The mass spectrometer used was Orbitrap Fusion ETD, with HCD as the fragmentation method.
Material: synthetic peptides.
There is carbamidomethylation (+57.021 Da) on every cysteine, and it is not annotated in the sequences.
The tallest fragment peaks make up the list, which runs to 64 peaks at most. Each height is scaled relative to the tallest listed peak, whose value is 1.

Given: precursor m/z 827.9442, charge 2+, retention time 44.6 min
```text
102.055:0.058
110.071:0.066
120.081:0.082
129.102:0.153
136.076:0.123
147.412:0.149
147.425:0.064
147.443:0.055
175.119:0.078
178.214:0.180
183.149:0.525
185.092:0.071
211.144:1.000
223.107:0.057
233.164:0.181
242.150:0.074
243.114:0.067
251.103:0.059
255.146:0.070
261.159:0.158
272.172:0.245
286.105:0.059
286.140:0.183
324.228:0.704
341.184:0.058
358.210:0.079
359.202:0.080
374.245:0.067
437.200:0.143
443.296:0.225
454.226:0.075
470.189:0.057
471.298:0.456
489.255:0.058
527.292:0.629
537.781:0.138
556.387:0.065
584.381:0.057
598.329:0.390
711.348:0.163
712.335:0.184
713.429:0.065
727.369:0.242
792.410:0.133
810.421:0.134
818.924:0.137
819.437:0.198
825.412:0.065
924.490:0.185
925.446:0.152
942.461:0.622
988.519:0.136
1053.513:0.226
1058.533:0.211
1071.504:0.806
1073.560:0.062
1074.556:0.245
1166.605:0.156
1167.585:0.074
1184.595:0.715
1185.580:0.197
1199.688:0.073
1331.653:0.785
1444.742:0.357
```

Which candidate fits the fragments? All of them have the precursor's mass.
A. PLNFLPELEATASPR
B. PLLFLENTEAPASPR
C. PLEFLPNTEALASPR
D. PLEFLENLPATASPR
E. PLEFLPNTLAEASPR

PLLFLENTEAPASPR, option B. Ion matches (b and y): 6 for A, 16 for B, 5 for C, 5 for D and 5 for E.

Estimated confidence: very high
Assignments: 211.144 = b2; 1071.504 = y10; 1331.653 = y12; 1184.595 = y11; 324.228 = b3; 527.292 = y5; 942.461 = y9; 183.149 = a2; 471.298 = b4; 598.329 = y6; 1444.742 = y13; 272.172 = y2; 727.369 = y7; 443.296 = a4; 819.437 = p-NH3++; 1185.580 = y11 13C; 233.164 = internal-LF-CO; 261.159 = internal-LF; 925.446 = y9-NH3; 120.081 = imm. F; 359.202 = y3; 175.119 = y1; 185.092 = internal-SP; 255.146 = y2-NH3; 374.245 = internal-LLF; 713.429 = b6; 556.387 = a5; 102.055 = imm. E; 584.381 = b5